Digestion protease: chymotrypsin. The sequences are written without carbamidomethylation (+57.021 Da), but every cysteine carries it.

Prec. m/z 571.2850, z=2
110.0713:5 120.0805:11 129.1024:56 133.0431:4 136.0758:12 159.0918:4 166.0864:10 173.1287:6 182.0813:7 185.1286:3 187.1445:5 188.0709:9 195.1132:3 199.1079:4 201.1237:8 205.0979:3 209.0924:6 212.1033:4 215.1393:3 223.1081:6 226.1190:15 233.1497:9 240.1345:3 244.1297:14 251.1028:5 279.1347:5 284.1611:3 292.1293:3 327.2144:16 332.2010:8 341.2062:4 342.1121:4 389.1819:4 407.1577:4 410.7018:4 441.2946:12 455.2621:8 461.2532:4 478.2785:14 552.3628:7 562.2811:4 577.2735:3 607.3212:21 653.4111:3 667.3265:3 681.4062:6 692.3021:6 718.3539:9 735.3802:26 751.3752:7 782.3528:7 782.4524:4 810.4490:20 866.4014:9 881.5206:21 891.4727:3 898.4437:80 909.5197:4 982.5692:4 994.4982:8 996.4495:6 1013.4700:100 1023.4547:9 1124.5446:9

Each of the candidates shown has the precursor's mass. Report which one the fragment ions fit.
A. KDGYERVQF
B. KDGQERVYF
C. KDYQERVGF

Candidate C. The b and y ion matches total 4 for A, 4 for B and 9 for C.

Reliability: very high, 99%
Marked peaks: 1013.47 [y8]; 898.44 [y7]; 735.38 [y6]; 607.32 [y5]; 226.12 [b2-H2O]; 478.28 [y4]; 244.13 [b2]; 136.08 [immonium Y]; 120.08 [immonium F]; 166.09 [y1]; 718.35 [y6-NH3]; 223.11 [y2]; 996.45 [y8-NH3]; 389.18 [b3-H2O]; 410.70 [b6²⁺]; 562.28 [prec-H2O²⁺]; 407.16 [int DYQ]; 461.25 [y4-NH3]; 205.10 [y2-H2O]; 292.13 [int YQ]; 577.27 [int YQER]